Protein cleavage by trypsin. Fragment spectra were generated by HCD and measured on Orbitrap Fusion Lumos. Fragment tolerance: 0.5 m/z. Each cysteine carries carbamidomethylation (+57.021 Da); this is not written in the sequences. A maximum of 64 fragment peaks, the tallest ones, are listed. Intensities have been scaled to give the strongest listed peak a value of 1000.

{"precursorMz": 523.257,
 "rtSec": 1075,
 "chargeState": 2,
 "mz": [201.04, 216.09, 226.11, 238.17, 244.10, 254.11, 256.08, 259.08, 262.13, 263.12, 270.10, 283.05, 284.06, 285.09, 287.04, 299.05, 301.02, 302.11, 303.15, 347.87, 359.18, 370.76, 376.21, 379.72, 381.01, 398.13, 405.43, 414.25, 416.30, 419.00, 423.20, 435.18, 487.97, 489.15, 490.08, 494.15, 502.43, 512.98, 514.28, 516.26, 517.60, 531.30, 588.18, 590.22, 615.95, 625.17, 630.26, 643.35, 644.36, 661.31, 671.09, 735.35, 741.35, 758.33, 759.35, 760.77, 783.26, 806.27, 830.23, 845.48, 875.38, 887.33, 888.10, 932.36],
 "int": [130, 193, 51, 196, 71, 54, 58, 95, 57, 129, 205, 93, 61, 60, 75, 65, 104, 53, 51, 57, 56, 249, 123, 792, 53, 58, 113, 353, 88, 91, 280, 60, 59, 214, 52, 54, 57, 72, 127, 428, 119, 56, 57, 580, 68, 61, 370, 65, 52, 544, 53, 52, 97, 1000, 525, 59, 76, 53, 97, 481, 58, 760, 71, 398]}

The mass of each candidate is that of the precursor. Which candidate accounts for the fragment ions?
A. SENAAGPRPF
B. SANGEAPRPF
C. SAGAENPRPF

Choice C, SAGAENPRPF. Looking at matched b and y ions, we get 6 for A, 6 for B and 12 for C.

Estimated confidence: 99%
Assigned peaks:
263.12: y2
516.26: y4
630.26: y5
759.35: y6
887.33: y8
216.09: b3
287.04: b4
783.26: b8
741.35: y6-H2O
270.10: b4-NH3
398.13: b5-H2O
259.08: a4
514.28: parent-H2O 2+